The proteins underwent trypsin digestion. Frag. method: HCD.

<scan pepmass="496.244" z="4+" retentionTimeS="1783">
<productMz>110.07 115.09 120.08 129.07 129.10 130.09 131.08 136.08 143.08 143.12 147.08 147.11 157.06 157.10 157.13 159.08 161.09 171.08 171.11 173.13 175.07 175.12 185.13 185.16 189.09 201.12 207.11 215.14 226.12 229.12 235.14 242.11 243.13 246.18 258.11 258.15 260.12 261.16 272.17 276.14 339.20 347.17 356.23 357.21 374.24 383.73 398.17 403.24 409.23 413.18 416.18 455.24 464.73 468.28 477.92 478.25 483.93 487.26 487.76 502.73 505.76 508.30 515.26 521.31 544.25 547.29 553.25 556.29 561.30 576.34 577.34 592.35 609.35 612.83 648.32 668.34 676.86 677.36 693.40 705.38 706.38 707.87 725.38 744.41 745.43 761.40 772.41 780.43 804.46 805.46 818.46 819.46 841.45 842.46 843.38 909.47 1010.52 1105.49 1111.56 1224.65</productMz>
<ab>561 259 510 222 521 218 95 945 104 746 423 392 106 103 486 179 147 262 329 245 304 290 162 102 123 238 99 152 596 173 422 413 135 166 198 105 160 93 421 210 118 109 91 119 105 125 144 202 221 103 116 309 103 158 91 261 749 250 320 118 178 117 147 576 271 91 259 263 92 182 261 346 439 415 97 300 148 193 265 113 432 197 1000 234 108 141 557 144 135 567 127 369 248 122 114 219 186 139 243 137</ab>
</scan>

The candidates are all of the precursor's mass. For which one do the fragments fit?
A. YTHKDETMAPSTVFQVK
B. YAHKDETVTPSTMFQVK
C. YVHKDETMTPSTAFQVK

Answer: C

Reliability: 0.90
Fragment matches: 110.07 imm. H | 120.08 imm. F | 129.10 y1-H2O | 130.09 y1-NH3 | 136.08 imm. Y | 147.11 y1 | 235.14 a2 | 242.11 STA-H2O internal | 246.18 y2 | 260.12 STA internal | 261.16 y4++ | 347.17 AFQ internal | 356.23 y3-H2O | 357.21 y3-NH3 | 374.24 y3 | 502.73 b8++ | 521.31 y4 | 544.25 b9-H2O++ | 553.25 b9++ | 592.35 y5 | 693.40 y6 | 780.43 y7 | 1105.49 b9
Likely also present: GLLETTVQK/2 at m/z 494.79, with 171.11 b2 | 576.34 y5 | 705.38 y6 | 818.46 y7 | 842.46 b8